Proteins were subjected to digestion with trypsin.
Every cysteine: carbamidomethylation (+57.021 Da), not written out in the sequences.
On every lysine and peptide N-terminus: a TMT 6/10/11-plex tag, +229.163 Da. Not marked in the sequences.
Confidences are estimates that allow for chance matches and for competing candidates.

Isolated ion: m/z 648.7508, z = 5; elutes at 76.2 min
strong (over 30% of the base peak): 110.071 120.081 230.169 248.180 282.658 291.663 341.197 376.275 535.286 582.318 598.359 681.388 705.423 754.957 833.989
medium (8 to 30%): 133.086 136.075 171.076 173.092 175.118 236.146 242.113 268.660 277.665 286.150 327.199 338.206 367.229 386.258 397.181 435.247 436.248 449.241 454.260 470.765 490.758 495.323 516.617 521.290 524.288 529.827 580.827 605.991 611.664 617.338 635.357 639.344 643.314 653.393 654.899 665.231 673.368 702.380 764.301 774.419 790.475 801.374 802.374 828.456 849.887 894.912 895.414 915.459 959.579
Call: HSQVFSTAEDNQSAVTIHVLQGERK
Posterior probability: 0.99
Alternatives: none
Calculated monoisotopic mass: 3238.7100 Da; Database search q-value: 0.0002; Observed mass: 3238.718 Da; Stretches of unproven order: S6-Q12, L20-R24
Ion assignments: 376.28 is y(1) +K, 959.58 is y(6), 529.83 is y(7)++ +V, 598.36 is y(8)++ +H, 654.90 is y(9)++ +I, 705.42 is y(10)++ +T, 754.96 is y(11)++ +V, 790.48 is y(12)++ +A, 833.99 is y(13)++ +S, 367.23 is b(1) +H, 454.26 is b(2) +S, 582.32 is b(3) +Q, 291.66 is b(3)++, 681.39 is b(4) +V, 341.20 is b(4)++, 828.46 is b(5) +F, 436.25 is b(2)-H2O, 282.66 is b(3)-H2O++, 449.24 is b(6)-H2O++, 535.29 is b(8)-H2O++, 653.39 is a(4), 173.09 is int TA, 286.15 is int ER, 110.07 is imm(H), 120.08 is imm(F), 230.17 is intact tag